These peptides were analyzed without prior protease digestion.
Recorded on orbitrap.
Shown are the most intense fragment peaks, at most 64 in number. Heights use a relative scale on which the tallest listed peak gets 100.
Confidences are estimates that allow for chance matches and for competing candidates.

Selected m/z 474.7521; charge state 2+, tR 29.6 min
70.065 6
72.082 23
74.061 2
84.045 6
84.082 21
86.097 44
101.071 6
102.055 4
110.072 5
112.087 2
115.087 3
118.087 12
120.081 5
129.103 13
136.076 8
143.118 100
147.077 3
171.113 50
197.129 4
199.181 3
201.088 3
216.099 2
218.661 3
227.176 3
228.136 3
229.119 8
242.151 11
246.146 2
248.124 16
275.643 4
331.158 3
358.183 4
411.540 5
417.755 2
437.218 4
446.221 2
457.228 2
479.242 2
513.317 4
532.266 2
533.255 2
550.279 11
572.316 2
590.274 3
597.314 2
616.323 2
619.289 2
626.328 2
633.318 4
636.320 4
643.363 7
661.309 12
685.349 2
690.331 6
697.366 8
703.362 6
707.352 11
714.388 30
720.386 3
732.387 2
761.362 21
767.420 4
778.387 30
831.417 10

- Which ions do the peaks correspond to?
  143.12 [a(2)], 171.11 [b(2)], 86.10 [immonium L/I], 714.39 [y(7)-CH4SO], 778.39 [y(7)], 72.08 [immonium V], 761.36 [y(7)-NH3], 118.09 [y(1)], 707.35 [y(6)], 242.15 [b(3)], 831.42 [b(8)], 229.12 [y(2)-NH3], 703.36 [b(7)], 84.05 [immonium Q-NH3], 101.07 [immonium Q], 690.33 [y(6)-NH3], 636.32 [y(5)], 767.42 [b(8)-CH4SO], 228.14 [y(2)-H2O], 616.32 [b(6)], 112.09 [immonium R-NH3], 685.35 [b(7)-H2O], 572.32 [y(5)-CH4SO], 246.15 [y(2)], 619.29 [y(5)-NH3], 446.22 [internal AARM[+15.9949]], 216.10 [internal SQ]

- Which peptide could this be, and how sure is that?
  1. GLAARM[+15.9949]SQV (very high)

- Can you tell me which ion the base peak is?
  The peak at m/z 143.118 is assigned to a(2), which represents the first 2 residues (GL), charge 1+, minus CO.

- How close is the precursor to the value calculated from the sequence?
  A theoretical m/z of 474.7502 puts the error at +4.0 ppm.

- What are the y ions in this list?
  y1, y2, y5, y6 and y7.

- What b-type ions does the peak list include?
  b2, b3, b6, b7 and b8.